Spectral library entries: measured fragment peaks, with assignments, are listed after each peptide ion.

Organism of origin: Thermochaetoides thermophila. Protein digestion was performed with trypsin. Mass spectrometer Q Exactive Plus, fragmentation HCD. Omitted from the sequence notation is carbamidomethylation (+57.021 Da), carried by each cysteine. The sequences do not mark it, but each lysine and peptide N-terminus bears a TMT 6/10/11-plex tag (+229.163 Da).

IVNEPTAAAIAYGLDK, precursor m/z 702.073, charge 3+
110.071	26	?
120.081	15	?
121.845	12	?
136.075	106	imm Y
143.081	22	int AA
157.133	32	int AI-CO
171.112	18	int GL
173.469	31	?
175.119	14	?
181.097	87	int PT-H2O
185.128	41	int AI
199.107	24	int PT
207.112	33	int AY-CO
214.118	17	int VN
221.092	20	int YG
230.170	156	intact tag
235.107	20	int AY
248.180	36	?
252.134	36	int PTA-H2O
256.165	33	int AAI
270.144	20	int PTA
274.187	20	?
292.128	31	int AYG
315.258	15	a1
327.202	12	int AAAI
330.270	12	?
341.181	29	int PTAA
343.206	32	?
343.253	37	b1
368.730	12	?
375.272	18	?
376.275	462	y1
391.733	38	?
412.217	23	int PTAAA
412.738	18	y5++
415.732	14	?
419.255	18	?
420.244	18	?
424.247	34	?
424.740	44	?
428.259	40	?
432.750	15	?
433.252	386	?
442.257	217	?
442.320	52	b2
454.773	33	?
455.762	26	?
459.765	41	?
463.779	17	?
468.268	38	?
468.770	999	?
477.775	302	?
489.358	14	?
490.294	18	?
491.302	398	y2
504.289	67	?
512.792	19	?
513.294	612	?
539.806	27	?
547.340	11	?
548.813	232	?
556.365	84	b3
593.318	14	?
604.386	253	y3
605.347	14	?
605.398	53	?
605.856	23	?
616.315	17	?
631.340	24	?
640.872	12	?
643.398	23	y4-H2O
657.413	39	a4
660.405	43	?
661.407	917	y4
680.425	15	?
684.408	19	?
685.407	586	b4
788.524	12	?
806.460	16	y5-H2O
823.467	25	?
824.471	622	y5
839.485	16	?
847.487	12	?
860.469	11	?
865.497	155	b6-H2O
883.508	122	b6
894.505	17	?
895.508	439	y6
926.551	18	a7
936.537	30	b7-H2O
954.545	144	b7
1008.592	110	y7
1025.582	171	b8
1068.623	14	a9
1079.624	41	y8
1095.617	17	?
1096.618	470	b9
1150.668	11	y9
1209.703	41	b10
1280.741	34	b11
Probability correct: 99%

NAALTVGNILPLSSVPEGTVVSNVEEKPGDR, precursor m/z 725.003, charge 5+
104.053	62	?
136.075	263	?
173.469	91	?
175.119	173	y1
183.149	154	int LP-CO
199.107	91	int PE-CO
201.123	43	int TV
211.144	135	int LP
227.102	116	int PE
230.170	103	intact tag
248.180	39	?
271.139	39	int VGN
280.165	63	int PLS-H2O
284.123	60	int PEG
285.155	55	int GNI
298.175	115	int PLS
341.707	122	?
343.253	49	?
349.186	97	?
350.712	72	?
367.159	44	?
367.196	142	?
373.255	179	?
376.274	97	?
385.171	53	int PEGT
385.207	66	int PLSS
391.241	139	?
400.246	50	?
415.249	57	b2
428.757	74	?
444.219	118	y4
450.255	65	?
456.281	43	?
466.228	41	?
466.265	115	?
467.225	73	?
473.327	35	?
484.239	46	int PEGTV
484.276	35	int PLSSV
485.779	54	?
486.286	209	b3
488.282	33	?
530.285	34	y7++
533.810	37	?
542.321	294	?
580.305	57	?
586.411	104	?
599.370	280	b4
604.328	162	?
636.840	53	y9++
642.002	49	?
648.006	169	y16+++
655.433	46	?
657.448	71	?
680.356	214	y10++
682.408	229	b5-H2O
700.418	333	b5
729.890	335	y11++
739.398	74	?
754.502	57	?
755.505	75	?
767.391	417	?
779.424	127	y12++
781.480	44	b6-H2O
799.487	98	b6
801.478	59	y5
829.949	79	y13++
849.953	41	y14-NH3++
854.573	41	?
856.510	145	b7
858.457	370	y14++
870.434	33	?
873.526	39	?
874.528	52	?
881.471	151	?
898.431	387	?
913.971	40	y15-H2O++
914.474	49	y15-NH3++
922.980	169	y15++
930.521	32	y6
953.993	38	?
962.500	145	y16-H2O++
970.550	339	b8
971.004	40	?
971.503	999	y16++
996.498	165	?
1021.038	34	y17++
1059.561	43	y7
1061.490	52	?
1064.555	42	y18++
1076.618	139	?
1083.634	131	b9
1097.544	177	?
1106.619	52	?
1108.073	73	y19++
1196.718	222	b10
1213.138	39	y21++
1260.610	95	?
1277.566	60	?
1359.708	64	y10
Probability correct: 99%

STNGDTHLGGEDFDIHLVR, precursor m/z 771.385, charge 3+
110.071	897	imm H
120.080	81	imm F
136.075	303	?
173.462	277	?
173.471	620	?
175.118	252	y1
190.445	60	?
215.066	66	?
230.169	448	intact tag
233.077	65	?
239.113	98	int TH
248.180	633	?
251.149	75	int HL
264.133	60	?
265.480	64	?
282.144	119	?
293.113	75	?
376.274	449	?
378.129	223	int DFD
395.087	58	?
397.988	76	?
398.067	83	?
403.008	62	?
417.788	65	?
448.724	79	?
449.713	85	?
457.253	67	?
457.729	281	?
462.721	135	b7-H2O++
471.725	477	b7++
475.342	140	?
508.822	81	?
514.271	123	?
524.329	67	y4
526.180	77	?
528.268	71	b8++
532.363	341	?
547.776	77	b9-H2O++
556.783	68	b9++
598.640	60	?
603.401	378	?
632.357	100	?
632.793	63	?
637.410	300	y5
643.397	122	?
658.395	141	?
704.339	637	b5
716.483	99	?
726.404	79	?
734.914	92	?
738.922	101	?
739.757	74	?
744.437	81	?
749.782	92	?
749.915	107	?
754.885	121	?
758.071	58	?
762.339	61	?
765.376	65	parent-H2O+++
767.662	65	?
777.392	83	a6
777.584	63	?
785.937	79	?
787.376	192	b6-H2O
804.907	111	y14++
805.387	999	b6
817.528	96	?
818.534	99	?
820.072	60	?
838.376	100	b14++
844.480	61	?
863.428	66	?
869.489	68	?
899.505	173	y7
942.447	119	b7
962.456	61	?
977.513	66	?
984.441	62	?
1014.529	135	y8
1015.635	290	?
1016.631	527	?
1050.046	61	?
1106.100	73	?
1143.580	125	y9
1200.600	181	y10
1240.601	107	y11-NH3
1257.618	928	y11
1269.957	75	?
1271.679	68	?
1296.692	151	?
1345.686	58	?
1370.706	365	y12
1386.737	61	?
1536.092	60	?
1810.190	74	?
1867.536	69	?
1928.805	128	?
1929.863	93	?
1937.344	61	?
1961.224	58	?
Probability correct: 99%

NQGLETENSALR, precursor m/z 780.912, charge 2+
102.054	31	imm E
112.087	44	imm R-NH3
116.070	35	?
155.965	32	?
156.076	35	?
156.113	47	?
158.092	104	y1-NH3
173.149	35	?
173.467	146	?
175.118	613	y1
176.159	63	?
188.159	52	?
202.082	35	int NS
230.170	573	intact tag
231.097	32	int ET
246.155	83	?
247.196	36	?
248.180	114	?
271.176	160	y2-NH3
273.211	29	?
288.202	61	y2
316.217	116	a1
342.213	47	y3-NH3
344.212	424	b1
359.239	43	y3
361.240	47	?
374.224	29	?
376.275	29	?
427.731	69	?
428.233	75	?
429.243	30	y4-NH3
436.737	30	?
444.275	131	a2
446.271	75	y4
462.230	100	?
472.271	261	b2
492.753	34	?
529.292	213	b3
543.289	53	y5-NH3
560.314	318	y5
592.791	103	?
601.796	111	?
614.383	115	a4
639.828	29	?
642.376	288	b4
689.363	56	y6
696.320	107	?
725.826	34	?
728.323	32	?
740.818	41	?
743.423	86	a5
746.377	29	?
748.323	28	?
748.824	360	?
749.824	455	?
749.888	121	?
754.393	29	b5-NH3
758.898	181	?
763.393	37	?
763.893	58	?
765.909	40	?
771.419	491	b5
771.907	270	parent-H2O++
772.401	999	parent-NH3++
790.404	331	y7
803.355	50	?
854.456	49	b6-H2O
872.465	192	b6
901.434	38	y8-H2O
919.448	162	y8
973.510	73	a7
1001.509	343	b7
1032.527	101	y9
1089.552	341	y10
1099.536	29	?
1115.548	142	b8
1174.586	53	a9
1184.572	52	b9-H2O
1200.586	135	y11-NH3
1202.581	140	b9
1211.568	35	?
1217.614	216	y11
1227.598	32	?
1228.604	42	?
1245.624	50	a10
1251.493	31	?
1255.601	71	b10-H2O
1273.617	217	b10
1297.607	28	?
1315.644	32	?
1331.652	266	?
1340.520	30	?
1341.515	49	?
1361.682	30	?
1369.660	32	?
1385.672	82	?
1386.681	234	?
1389.669	51	?
1402.689	235	?
1403.689	965	?
Probability correct: 99%